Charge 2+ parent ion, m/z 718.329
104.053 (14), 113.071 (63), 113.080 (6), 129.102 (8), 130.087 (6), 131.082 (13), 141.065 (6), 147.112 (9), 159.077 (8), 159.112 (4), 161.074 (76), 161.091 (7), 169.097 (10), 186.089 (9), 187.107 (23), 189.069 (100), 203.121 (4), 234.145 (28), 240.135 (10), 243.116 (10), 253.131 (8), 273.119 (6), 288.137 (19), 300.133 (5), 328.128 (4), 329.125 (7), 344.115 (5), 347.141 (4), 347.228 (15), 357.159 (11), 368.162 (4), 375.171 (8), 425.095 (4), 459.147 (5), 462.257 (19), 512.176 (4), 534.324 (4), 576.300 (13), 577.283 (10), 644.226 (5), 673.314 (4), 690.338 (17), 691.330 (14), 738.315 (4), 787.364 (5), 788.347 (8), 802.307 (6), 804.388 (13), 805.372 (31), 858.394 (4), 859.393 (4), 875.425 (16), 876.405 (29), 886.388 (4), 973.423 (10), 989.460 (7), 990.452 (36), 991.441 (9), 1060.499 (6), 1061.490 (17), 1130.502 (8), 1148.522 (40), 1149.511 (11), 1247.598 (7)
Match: GMVSANANNN(+0.98)DLSK
Reliability: less likely
Close rivals: GMVSANANN(+0.98)NDLSK (less likely); GMVSANAN(+0.98)NNDLSK (less likely); GMVSAN(+0.98)ANNNDLSK (less likely)
Explained peaks (first sequence): 147.112: y1, 234.145: y2, 347.228: y3, 462.257: y4, 577.283: y5, 691.330: y6, 805.372: y7, 876.405: y8, 990.452: y9, 1061.490: y10, 1148.522: y11, 1247.598: y12, 189.069: b2, 288.137: b3, 375.171: b4, 129.102: y1-H2O, 130.087: y1-NH3, 673.314: y6-H2O, 787.364: y7-H2O, 788.347: y7-NH3, 858.394: y8-H2O, 859.393: y8-NH3, 973.423: y9-NH3, 1130.502: y11-H2O, 357.159: b4-H2O, 161.074: a2, 131.082: SA-CO internal, 141.065: SA-H2O internal, 159.077: SA internal, 159.112: VS-CO internal, 169.097: VS-H2O internal, 186.089: AN internal, 187.107: VS internal, 273.119: SAN internal, 300.133: NAN internal, 459.147: NNN(+0.98)D internal, 104.053: imm(M)

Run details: The study's record names Vibrio anguillarum and Elsinorevirus NO16. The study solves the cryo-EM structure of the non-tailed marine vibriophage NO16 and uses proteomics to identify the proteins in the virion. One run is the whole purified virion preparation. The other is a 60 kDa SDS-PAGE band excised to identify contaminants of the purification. The peptides come from proteins digested with trypsin. Tandem mass spectra were obtained on Orbitrap Exploris 240 by means of HCD fragmentation.